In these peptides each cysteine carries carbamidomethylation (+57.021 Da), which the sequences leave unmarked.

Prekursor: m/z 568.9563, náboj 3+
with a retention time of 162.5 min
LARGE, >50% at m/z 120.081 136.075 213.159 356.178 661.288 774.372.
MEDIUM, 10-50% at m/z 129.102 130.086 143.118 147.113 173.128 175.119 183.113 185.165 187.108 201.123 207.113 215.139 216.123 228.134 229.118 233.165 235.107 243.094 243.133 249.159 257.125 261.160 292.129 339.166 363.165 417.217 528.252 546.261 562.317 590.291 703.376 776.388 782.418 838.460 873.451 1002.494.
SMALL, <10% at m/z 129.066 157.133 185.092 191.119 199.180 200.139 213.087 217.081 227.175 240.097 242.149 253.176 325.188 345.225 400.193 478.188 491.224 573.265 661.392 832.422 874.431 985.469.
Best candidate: AYQQVLEVLDENQR
Conf.: 0.99
Could also be: n/a
Calculated monoisotopic mass: 1703.8479 Da; Precursor error: -0.5 ppm; Cleavages seen: 11 of 13; Protein: Mitochondrial fission factor (mffa, A0A8M2B4R4); Species: Danio rerio; Observed mass: 1703.847 Da
Assignments:
136.08  immonium Y
175.12  y1
207.11  a2
235.11  b2
363.17  b3
400.19  y3-17
417.22  y3
491.22  b4
528.25  y4-18
546.26  y4
573.27  b5-17
590.29  b5
661.29  y5
703.38  b6
774.37  y6
832.42  b7

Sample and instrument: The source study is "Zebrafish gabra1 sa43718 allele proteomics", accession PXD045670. Sample species: Danio rerio. TCA precipitation, PreOmics iST tryptic digestion, C18 nanoLC (180 min gradient), Q Exactive Plus DDA top10 positive mode, label-free spectral counts. Conditions of this sample: material: whole brain homogenate. Digest: trypsin.